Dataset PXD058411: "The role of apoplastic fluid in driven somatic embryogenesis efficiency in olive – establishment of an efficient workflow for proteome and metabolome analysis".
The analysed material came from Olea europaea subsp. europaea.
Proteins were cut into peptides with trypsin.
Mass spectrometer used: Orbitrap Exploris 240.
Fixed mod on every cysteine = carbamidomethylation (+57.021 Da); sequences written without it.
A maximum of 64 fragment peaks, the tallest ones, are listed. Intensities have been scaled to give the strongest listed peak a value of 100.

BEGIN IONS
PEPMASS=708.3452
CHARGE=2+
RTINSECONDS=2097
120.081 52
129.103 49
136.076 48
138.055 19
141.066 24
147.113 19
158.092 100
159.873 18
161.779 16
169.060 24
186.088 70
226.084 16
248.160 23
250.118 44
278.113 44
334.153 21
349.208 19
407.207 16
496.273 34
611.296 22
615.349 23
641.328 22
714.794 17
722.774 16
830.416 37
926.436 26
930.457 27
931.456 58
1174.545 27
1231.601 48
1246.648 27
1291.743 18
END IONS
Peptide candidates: {"NAGGSVTAFDFTTK": "99%"}
Chemical formula: C62H94N16O22 | Mass error: +2.1 ppm | Explained intensity: 42% | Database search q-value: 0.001
Peak identities:
mz,ion
147.113,y1
248.160,y2
349.208,y3
496.273,y4
930.457,y8
186.088,b2
129.103,y1-H2O
169.060,b2-NH3
226.084,b3-NH3
158.092,a2
120.081,imm F